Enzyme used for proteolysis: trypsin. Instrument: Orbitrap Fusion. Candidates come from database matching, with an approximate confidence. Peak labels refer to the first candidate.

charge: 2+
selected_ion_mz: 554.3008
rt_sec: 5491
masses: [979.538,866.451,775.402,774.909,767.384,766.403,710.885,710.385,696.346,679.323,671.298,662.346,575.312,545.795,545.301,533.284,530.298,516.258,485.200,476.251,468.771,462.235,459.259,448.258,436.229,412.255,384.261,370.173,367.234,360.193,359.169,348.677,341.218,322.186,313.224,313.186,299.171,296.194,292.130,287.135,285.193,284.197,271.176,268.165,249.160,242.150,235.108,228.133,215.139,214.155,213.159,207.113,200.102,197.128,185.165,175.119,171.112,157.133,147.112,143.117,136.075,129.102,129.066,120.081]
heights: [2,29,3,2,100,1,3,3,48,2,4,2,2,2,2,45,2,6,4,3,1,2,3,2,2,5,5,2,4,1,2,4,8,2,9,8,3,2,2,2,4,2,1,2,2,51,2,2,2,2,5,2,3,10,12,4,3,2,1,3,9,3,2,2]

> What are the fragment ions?
175.119 (y1 +R); 322.186 (y2 +F); 436.229 (y3 +N); 533.284 (y4 +P); 696.346 (y5 +Y); 348.677 (y5²⁺); 767.384 (y6 +A); 866.451 (y7 +V); 979.538 (y8 +L); 129.066 (b2 +GA); 242.150 (b3 +L); 341.218 (b4 +V); 412.255 (b5 +A); 575.312 (b6 +Y); 516.258 (y4-NH3); 679.323 (y5-NH3); 214.155 (a3); 313.224 (a4); 384.261 (a5); 545.301 (precursor-H2O²⁺); 143.117 (int(VA-CO)); 171.112 (int(VA)); 185.165 (int(LV-CO)); 207.113 (int(AY-CO)); 213.159 (int(LV)); 235.108 (int(AY)); 284.197 (int(ALV)); 359.169 (int(PNF)); 120.081 (immonium F); 136.075 (immonium Y)

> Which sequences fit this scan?
1. GALVAYPNFR | 0.99